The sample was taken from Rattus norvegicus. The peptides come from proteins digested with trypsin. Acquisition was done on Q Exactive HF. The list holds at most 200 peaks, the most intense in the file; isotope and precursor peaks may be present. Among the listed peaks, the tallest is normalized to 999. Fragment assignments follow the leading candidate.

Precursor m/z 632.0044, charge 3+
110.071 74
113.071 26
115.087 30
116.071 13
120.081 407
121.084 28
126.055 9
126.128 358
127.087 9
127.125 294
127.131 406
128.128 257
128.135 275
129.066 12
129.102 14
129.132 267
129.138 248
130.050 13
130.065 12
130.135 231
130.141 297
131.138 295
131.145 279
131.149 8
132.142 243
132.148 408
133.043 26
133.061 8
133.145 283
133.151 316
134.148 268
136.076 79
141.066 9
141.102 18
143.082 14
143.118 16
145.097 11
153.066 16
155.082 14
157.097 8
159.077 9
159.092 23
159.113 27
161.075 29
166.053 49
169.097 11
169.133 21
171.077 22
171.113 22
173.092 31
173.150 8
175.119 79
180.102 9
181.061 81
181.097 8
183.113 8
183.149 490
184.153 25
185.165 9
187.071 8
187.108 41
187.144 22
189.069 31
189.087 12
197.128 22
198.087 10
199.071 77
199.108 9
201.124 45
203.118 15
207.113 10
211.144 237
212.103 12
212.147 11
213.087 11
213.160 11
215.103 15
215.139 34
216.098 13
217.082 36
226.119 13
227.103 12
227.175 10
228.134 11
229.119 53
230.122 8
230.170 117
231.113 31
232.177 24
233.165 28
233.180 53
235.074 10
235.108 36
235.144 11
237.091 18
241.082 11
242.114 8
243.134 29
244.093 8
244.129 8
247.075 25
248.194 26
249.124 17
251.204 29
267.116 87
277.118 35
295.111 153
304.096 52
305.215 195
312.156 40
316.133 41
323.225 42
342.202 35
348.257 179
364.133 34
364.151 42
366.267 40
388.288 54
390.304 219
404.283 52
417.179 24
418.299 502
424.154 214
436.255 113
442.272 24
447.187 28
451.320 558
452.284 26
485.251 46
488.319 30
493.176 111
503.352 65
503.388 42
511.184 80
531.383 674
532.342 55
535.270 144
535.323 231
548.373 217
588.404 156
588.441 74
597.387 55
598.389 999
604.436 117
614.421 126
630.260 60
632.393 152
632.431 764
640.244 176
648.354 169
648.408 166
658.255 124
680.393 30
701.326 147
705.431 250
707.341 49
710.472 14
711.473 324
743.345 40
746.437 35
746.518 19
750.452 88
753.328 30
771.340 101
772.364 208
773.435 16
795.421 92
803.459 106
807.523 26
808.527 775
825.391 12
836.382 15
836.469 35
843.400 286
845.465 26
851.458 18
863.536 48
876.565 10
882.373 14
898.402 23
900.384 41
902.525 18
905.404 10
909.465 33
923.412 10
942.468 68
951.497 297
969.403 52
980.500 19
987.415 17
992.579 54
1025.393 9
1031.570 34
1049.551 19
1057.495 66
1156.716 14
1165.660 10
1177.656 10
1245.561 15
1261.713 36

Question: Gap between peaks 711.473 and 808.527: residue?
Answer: Peak-to-peak difference 97.054; matches proline (P), residue mass 97.053.

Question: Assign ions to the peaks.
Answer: y1+ = 451.320, y2+ = 598.389, y3+ = 711.473, y4+ = 808.527, b2+ = 295.111, b3+ = 424.154, b4+ = 511.184, b5+ = 658.255, b6+ = 771.340, b7+ = 900.384, b8+ = 987.415, b2-CH4SO+ = 231.113, b4-CH4SO+ = 447.187, b4-H2O+ = 493.176, b5-H2O+ = 640.244, b6-CH4SO+ = 707.341, b6-H2O+ = 753.328, b7-CH4SO+ = 836.382, b7-H2O+ = 882.373, b8-CH4SO+ = 923.412, b8-H2O+ = 969.403, a2+ = 267.116, a5+ = 630.260, a6+ = 743.345, int. FES = 364.151, immonium F = 120.081, intact tag = 305.215, tag reporter = 126.128, tag reporter = 127.125, tag reporter = 127.131, tag reporter = 128.128, tag reporter = 128.135, tag reporter = 129.132, tag reporter = 129.138, tag reporter = 130.135, tag reporter = 130.141, tag reporter = 131.138, tag reporter = 131.145, tag reporter = 131.149, tag reporter = 132.142, tag reporter = 132.148, tag reporter = 133.145, tag reporter = 133.151, tag reporter = 134.148, immonium F iso1 = 121.084

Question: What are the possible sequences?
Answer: M(ox)FESFIESVPLFK(tmtpro) (0.99)

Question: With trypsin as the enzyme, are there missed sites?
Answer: There are none.

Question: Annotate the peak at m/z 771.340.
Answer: The ion b6+ gives the peak at m/z 771.340; it corresponds to the first 6 residues (MFESFI), charge 1+.

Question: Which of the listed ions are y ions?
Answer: y1, y2, y3 and y4.

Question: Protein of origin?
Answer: cAMP-dependent protein kinase type II-alpha regulatory subunit (Prkar2a, P12368), residues 248 to 260.